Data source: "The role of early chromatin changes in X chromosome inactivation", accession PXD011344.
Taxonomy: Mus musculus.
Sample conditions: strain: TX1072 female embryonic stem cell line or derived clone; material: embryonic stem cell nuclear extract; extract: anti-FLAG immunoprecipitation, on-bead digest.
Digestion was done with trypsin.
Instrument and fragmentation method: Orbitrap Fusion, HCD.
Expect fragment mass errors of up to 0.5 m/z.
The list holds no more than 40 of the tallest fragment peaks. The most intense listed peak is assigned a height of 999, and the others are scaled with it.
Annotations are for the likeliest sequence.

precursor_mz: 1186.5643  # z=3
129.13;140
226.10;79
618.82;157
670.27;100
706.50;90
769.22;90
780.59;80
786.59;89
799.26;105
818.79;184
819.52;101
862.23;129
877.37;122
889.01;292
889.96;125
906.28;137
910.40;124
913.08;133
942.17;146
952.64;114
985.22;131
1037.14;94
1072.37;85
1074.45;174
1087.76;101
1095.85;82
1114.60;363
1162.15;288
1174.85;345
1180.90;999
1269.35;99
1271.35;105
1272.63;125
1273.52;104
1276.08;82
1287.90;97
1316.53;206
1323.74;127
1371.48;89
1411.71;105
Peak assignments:
226.10,y4++
1411.71,y14
706.50,y14++
818.79,y16++
862.23,y17++
906.28,y18++
1272.63,y25++
1316.53,y26++
1114.60,y32+++
670.27,b6
799.26,b7
1074.45,b20++
1287.90,b24++
910.40,b8-NH3
952.64,b18-H2O++
1180.90,prec-H2O+++
Likeliest peptide: SEQSHTEQSGIHVDLVSSPKPCVQASSTSTSTSR, probability 90%
Formula: C144H237N45O58S; Theoretical neutral mass: 3556.6700 Da; Error: +0.3 ppm; Bonds covered: 11 of 33; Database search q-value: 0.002; Source protein: MORC family CW-type zinc finger protein 3 (Morc3, F7BJB9); Organism: Mus musculus; Precursor neutral mass: 3556.671 Da